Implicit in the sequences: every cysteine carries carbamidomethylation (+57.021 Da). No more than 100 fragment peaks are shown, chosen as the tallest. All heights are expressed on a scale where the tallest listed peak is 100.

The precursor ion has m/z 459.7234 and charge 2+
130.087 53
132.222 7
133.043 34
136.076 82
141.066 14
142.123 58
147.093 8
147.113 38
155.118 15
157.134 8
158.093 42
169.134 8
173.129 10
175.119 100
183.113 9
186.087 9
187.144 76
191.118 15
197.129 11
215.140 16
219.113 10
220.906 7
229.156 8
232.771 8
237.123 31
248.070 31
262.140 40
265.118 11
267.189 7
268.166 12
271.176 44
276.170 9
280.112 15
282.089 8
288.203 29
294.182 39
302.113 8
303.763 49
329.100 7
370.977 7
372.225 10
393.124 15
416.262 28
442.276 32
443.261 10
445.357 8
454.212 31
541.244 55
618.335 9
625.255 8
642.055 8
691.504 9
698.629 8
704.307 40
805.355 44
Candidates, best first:
#1 ITYSCFK [99%]
Modifications: only the fixed ones
Elemental formula: C42H63N9O12S
Mass error: +0.6 ppm
Explained intensity: 40%
Cleavages seen: 6 of 6
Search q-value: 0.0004
Neutral mass: 917.432 Da
Peak labels:
147.113 → y1
294.182 → y2
454.212 → y3
541.244 → y4
704.307 → y5
805.355 → y6
215.140 → b2
130.087 → y1-NH3
276.170 → y2-H2O
197.129 → b2-H2O
187.144 → a2
133.043 → immonium C(cam)
136.076 → immonium Y

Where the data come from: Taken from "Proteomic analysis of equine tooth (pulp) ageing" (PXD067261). The sample material stems from Equus caballus. Sample details: material: dental pulp of cheek tooth; extract: guanidine hydrochloride extract. Enzymatic digestion was performed using trypsin. The mass spectrometer was Q Exactive HF.